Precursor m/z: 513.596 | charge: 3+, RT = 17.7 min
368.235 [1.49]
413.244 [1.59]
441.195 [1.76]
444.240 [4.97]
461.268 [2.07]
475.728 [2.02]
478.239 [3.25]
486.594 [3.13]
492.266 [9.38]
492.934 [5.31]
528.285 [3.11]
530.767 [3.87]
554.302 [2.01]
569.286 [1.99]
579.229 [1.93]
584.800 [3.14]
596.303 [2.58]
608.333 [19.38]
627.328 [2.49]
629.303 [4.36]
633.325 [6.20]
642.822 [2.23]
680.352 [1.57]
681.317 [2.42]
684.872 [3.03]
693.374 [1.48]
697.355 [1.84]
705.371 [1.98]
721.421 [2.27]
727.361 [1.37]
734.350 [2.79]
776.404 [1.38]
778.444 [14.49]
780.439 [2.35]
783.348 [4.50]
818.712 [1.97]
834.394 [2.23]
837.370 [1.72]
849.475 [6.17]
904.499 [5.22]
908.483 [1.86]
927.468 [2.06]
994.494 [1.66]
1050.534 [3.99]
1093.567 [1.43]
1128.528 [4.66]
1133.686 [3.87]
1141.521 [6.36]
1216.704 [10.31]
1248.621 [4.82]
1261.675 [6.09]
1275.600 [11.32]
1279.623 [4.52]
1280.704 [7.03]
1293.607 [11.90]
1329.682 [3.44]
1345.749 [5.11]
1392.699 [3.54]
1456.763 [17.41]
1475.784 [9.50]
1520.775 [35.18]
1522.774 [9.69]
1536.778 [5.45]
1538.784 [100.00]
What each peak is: 461.268: y4, 608.333: y5, 721.421: y6, 778.444: y7, 849.475: y8, 1133.686: y10, 1280.704: y11, 705.371: y12^2, 1293.607: b11, 1392.699: b12, 444.240: y4-NH3, 1216.704: y11-CH4SO, 1345.749: y12-CH4SO, 697.355: b6-CH4SO, 530.767: b9-H2O^2, 1275.600: b11-H2O, 492.266: precursor-CH4SO^3, 1538.784: precursor
Candidate: EEM[Oxidation]RKAGIFQSVK
Confidence: 0.90
Mods: oxidation on M3
Calculated mass: 1537.7923 Da
Explained intensity: 52%
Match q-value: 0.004
Source protein: Cytochrome c oxidase subunit 6C (COX6C, P09669)
Position in protein: 63-75
Protein's organism: Homo sapiens

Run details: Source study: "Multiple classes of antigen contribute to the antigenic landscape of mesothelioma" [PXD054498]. Species of origin: Homo sapiens. Sample details: material: pleural effusion cells; clinical group: epithelioid malignant pleural mesothelioma; extract: HLA class I peptides (W6/32 immunoprecipitation). Enzyme field: none; sample not digested. Spectrometer: Bruker Daltonics timsTOF series.